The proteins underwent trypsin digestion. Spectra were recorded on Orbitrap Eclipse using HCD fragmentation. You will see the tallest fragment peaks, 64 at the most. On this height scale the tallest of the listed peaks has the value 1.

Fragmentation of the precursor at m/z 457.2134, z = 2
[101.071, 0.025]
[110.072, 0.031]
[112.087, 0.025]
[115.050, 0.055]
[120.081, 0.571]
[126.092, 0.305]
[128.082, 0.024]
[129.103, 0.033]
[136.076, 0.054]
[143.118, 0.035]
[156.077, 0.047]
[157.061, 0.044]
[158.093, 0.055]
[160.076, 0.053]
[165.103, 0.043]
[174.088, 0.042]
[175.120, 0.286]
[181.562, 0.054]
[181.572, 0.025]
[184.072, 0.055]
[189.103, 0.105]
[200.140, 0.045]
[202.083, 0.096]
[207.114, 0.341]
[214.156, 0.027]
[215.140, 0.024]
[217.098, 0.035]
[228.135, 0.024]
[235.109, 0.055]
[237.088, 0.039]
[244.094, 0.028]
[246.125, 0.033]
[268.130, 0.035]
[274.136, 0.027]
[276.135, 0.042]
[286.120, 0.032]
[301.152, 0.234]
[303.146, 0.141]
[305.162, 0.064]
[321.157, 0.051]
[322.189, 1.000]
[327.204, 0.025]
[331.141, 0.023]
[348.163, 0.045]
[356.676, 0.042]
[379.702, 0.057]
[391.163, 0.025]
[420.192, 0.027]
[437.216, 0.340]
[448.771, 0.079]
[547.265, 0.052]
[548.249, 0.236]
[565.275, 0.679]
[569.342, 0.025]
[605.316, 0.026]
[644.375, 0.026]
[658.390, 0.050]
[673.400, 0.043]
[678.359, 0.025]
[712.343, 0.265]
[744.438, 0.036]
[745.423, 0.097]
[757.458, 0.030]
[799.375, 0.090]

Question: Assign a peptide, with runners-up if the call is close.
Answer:
* GGSFQDFR [0.99]

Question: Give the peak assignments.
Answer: 101.071 imm(Q), 112.087 imm(R-NH3), 115.050 b2, 120.081 imm(F), 158.093 y1-NH3, 174.088 a3, 175.120 y1, 184.072 b3-H2O, 202.083 b3, 207.114 int SF-CO, 217.098 int SF-H2O, 235.109 int SF, 244.094 int QD, 274.136 y4-H2O(2+), 276.135 int FQ, 305.162 y2-NH3, 322.189 y2, 331.141 b4-H2O, 348.163 y5-NH3(2+), 356.676 y5(2+), 391.163 int FQD, 420.192 y3-NH3, 437.216 y3, 547.265 y4-H2O, 548.249 y4-NH3, 565.275 y4, 712.343 y5, 799.375 y6

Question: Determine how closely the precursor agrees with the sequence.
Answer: Against the calculated m/z of 457.2118, the error is +3.6 ppm.

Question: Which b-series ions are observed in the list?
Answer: b2 and b3.

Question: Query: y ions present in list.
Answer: y1, y2, y3, y4, y5 and y6.

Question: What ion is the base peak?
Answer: You are looking at y2 at m/z 322.189, which corresponds to the last 2 residues (FR), charge 1+.